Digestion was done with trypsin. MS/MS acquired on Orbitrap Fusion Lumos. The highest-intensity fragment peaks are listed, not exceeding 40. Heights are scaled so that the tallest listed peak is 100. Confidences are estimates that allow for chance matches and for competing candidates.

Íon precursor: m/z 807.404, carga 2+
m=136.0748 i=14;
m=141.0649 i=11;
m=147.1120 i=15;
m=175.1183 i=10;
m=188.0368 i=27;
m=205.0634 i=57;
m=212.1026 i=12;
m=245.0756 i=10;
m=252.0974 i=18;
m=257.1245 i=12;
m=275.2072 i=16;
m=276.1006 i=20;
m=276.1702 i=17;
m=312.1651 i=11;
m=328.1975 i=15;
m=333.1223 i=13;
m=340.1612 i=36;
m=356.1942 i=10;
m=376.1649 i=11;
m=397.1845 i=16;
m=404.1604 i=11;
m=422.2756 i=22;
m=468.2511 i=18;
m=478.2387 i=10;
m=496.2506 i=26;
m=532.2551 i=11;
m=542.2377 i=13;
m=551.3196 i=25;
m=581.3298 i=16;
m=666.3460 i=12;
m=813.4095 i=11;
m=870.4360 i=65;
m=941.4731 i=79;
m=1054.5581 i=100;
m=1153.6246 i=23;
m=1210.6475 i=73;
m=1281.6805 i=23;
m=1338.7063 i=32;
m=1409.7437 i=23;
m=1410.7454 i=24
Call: GM[+15.9949]AGAGVLAGFDEFKK
P(correct): 0.99
Not ruled out: nothing close
PTMs: oxidation on M2 | Molecular formula: C72H112N18O22S | Intensity explained: 83% | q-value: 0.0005
Annotated peaks: b(2)-CH4SO 141.0649, y(1) 147.1120, b(2) 205.0634, b(3)-CH4SO 212.1026, internal DE 245.0756, internal AGAG 257.1245, y(2) 275.2072, b(3) 276.1006, internal FK 276.1702, b(4) 333.1223, b(5)-CH4SO 340.1612, a(5) 376.1649, b(6)-CH4SO 397.1845, b(5) 404.1604, y(3) 422.2756, b(7)-CH4SO 496.2506, b(7)-H2O 542.2377, y(4) 551.3196, y(5) 666.3460, y(6) 813.4095, y(7) 870.4360, y(8) 941.4731, y(9) 1054.5581, y(10) 1153.6246, y(11) 1210.6475, y(12) 1281.6805, y(13) 1338.7063, y(14) 1409.7437, y(14) iso1 1410.7454